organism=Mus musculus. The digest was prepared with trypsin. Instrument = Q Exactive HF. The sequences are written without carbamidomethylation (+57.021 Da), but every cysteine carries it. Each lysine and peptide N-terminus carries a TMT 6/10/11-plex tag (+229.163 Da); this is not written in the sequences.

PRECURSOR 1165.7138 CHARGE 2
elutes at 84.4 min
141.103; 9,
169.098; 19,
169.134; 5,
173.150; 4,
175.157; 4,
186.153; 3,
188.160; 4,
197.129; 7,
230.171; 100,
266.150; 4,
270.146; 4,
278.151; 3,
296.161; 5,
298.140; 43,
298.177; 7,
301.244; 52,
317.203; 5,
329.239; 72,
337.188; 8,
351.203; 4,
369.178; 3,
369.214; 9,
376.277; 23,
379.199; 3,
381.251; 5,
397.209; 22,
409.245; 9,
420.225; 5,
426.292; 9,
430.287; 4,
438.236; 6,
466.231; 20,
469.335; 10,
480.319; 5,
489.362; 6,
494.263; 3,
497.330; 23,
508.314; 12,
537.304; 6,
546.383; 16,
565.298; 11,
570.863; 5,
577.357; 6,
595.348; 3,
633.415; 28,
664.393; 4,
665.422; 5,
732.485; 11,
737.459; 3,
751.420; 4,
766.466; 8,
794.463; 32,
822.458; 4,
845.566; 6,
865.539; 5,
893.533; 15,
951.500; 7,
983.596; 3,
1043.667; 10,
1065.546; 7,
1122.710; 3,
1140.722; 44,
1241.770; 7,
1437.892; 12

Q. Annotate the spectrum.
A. 141.10 is int. PA-CO, 169.10 is int. PA, 169.13 is int. VP-CO, 197.13 is int. VP, 230.17 is cleaved tag, 266.15 is int. PAP, 278.15 is int. TPP-H2O, 296.16 is int. TPP, 298.14 is int. PAE, 298.18 is int. PVT, 301.24 is a1, 329.24 is b1, 337.19 is int. PAPA, 369.18 is int. APAE, 376.28 is y1, 397.21 is int. PAEV, 409.25 is int. PPTL, 426.29 is b2, 466.23 is int. PAPAE, 469.34 is a3, 489.36 is y2, 494.26 is int. PAEVP, 497.33 is b3, 508.31 is int. PPTLV, 546.38 is y3, 565.30 is int. PAPAEV, 570.86 is y9^2, 595.35 is int. PPTLVS, 633.42 is y4, 665.42 is b5, 732.49 is y5, 766.47 is a6, 794.46 is b6, 845.57 is y6, 865.54 is a7, 893.53 is b7, 1043.67 is y8, 1122.71 is y9-H2O, 1140.72 is y9, 1241.77 is y10, 1437.89 is y12

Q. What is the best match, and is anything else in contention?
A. VPAPAEVPVTPPTLVSGLK [high]